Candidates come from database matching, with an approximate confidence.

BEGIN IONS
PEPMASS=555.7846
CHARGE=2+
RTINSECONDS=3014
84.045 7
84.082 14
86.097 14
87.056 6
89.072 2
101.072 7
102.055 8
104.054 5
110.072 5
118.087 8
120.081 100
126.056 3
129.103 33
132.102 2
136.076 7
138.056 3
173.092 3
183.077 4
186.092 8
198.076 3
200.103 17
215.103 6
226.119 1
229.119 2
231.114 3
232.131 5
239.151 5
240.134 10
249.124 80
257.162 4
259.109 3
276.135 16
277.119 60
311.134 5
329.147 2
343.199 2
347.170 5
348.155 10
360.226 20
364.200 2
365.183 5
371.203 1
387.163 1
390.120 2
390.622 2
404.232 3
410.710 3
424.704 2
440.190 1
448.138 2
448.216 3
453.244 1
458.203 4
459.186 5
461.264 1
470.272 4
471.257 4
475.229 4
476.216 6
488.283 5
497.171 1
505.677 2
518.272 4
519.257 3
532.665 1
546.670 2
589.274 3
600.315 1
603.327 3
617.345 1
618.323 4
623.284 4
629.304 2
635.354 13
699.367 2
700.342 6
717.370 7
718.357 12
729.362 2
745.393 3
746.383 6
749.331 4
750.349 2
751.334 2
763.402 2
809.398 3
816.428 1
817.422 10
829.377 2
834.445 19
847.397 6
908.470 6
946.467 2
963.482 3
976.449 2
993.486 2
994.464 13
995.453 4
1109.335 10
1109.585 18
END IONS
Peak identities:
- y1, 118.087
- y2, 232.131
- y3, 360.226
- y4, 488.283
- y5, 635.354
- y6, 763.402
- y7, 834.445
- y8, 963.482
- b2, 277.119
- b3, 348.155
- b4, 476.216
- b5, 623.284
- b6, 751.334
- b8, 993.486
- y2-NH3, 215.103
- y3-NH3, 343.199
- y4-H2O, 470.272
- y4-NH3, 471.257
- y5-NH3, 618.323
- y6-NH3, 746.383
- y7-NH3, 817.422
- y8-NH3, 946.467
- b2-H2O, 259.109
- b4-H2O, 458.203
- b4-NH3, 459.186
- b8-NH3, 976.449
- a2, 249.124
- a4, 448.216
- internal AQ, 200.103
- internal QK, 257.162
- internal QF, 276.135
- internal EAQ-H2O, 311.134
- internal EAQ, 329.147
- internal AQF, 347.170
- internal QKN, 371.203
- internal FQK, 404.232
- internal AQFQ, 475.229
- internal FQKN, 518.272
- immonium E-H2O, 84.045
- immonium K-NH3, 84.082
- immonium N, 87.056
- immonium Q, 101.072
- immonium E, 102.055
- immonium F, 120.081
Suggested sequence: FEAQFQKNV - 0.99
Modified residues: none
Theoretical neutral mass: 1109.5506 Da
Matched intensity: 66%
Bonds covered: 8 of 8
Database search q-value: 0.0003
Organism: Homo sapiens
Measured neutral mass: 1109.555 Da

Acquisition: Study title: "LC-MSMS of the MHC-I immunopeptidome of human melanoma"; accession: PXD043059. Organism(s): Homo sapiens. Sample details: extract: MHC class I immunoprecipitated peptides. Undigested sample; no protease applied. The spectra were recorded on orbitrap.